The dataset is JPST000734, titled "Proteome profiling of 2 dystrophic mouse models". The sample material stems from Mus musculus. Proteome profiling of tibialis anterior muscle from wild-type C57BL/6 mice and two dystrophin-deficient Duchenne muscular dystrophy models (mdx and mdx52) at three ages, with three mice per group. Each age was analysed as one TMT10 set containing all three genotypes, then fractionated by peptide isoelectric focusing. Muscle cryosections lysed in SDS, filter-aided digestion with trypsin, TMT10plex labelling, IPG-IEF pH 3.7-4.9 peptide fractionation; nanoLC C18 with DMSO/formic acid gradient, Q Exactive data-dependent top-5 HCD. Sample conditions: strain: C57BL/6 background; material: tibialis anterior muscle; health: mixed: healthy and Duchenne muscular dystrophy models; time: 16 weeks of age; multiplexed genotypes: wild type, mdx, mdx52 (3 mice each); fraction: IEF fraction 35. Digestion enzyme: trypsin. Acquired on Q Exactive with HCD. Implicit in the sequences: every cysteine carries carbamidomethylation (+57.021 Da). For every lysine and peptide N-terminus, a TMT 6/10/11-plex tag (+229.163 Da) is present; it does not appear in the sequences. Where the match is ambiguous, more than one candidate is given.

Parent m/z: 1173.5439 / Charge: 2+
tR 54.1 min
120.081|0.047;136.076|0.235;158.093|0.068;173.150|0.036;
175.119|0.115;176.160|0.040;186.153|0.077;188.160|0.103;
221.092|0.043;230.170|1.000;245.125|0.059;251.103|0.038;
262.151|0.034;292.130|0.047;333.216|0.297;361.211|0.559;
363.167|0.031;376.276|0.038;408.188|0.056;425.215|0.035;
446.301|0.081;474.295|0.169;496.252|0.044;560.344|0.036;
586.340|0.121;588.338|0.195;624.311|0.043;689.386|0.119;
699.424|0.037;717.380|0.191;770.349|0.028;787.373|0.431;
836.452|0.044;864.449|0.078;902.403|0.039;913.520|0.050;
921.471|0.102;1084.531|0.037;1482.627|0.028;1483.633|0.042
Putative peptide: MINEFGYCSLDYGAAYSR
Estimated confidence: 0.99
PTMs: only the fixed ones | Molecular formula: C101[13C]4H153N24[15N]O32S2 | Theoretical neutral mass: 2345.0659 Da | Precursor error: +3.1 ppm | Intensity explained: 90% | Protein match: Titin (Ttn, A2ASS6) | Precursor neutral mass: 2345.073 Da | Order not shown by the fragments: C8-L10, G13-A14
What each peak is:
120.081|0.047 (imm. F);136.076|0.235 (imm. Y);158.093|0.068 (y1-NH3);173.150|0.036 (unassigned);
175.119|0.115 (y1);176.160|0.040 (unassigned);186.153|0.077 (unassigned);188.160|0.103 (unassigned);
221.092|0.043 (int GY);230.170|1.000 (whole tag);245.125|0.059 (y2-NH3);251.103|0.038 (int YS);
262.151|0.034 (y2);292.130|0.047 (int YGA);333.216|0.297 (a1);361.211|0.559 (b1);
363.167|0.031 (int YGAA);376.276|0.038 (unassigned);408.188|0.056 (y3-NH3);425.215|0.035 (y3);
446.301|0.081 (a2);474.295|0.169 (b2);496.252|0.044 (y4);560.344|0.036 (a3);
586.340|0.121 (unassigned);588.338|0.195 (b3);624.311|0.043 (y6);689.386|0.119 (a4);
699.424|0.037 (unassigned);717.380|0.191 (b4);770.349|0.028 (y7-NH3);787.373|0.431 (y7);
836.452|0.044 (a5);864.449|0.078 (b5);902.403|0.039 (y8);913.520|0.050 (unassigned);
921.471|0.102 (b6);1084.531|0.037 (b7);1482.627|0.028 (y13);1483.633|0.042 (y13 13C)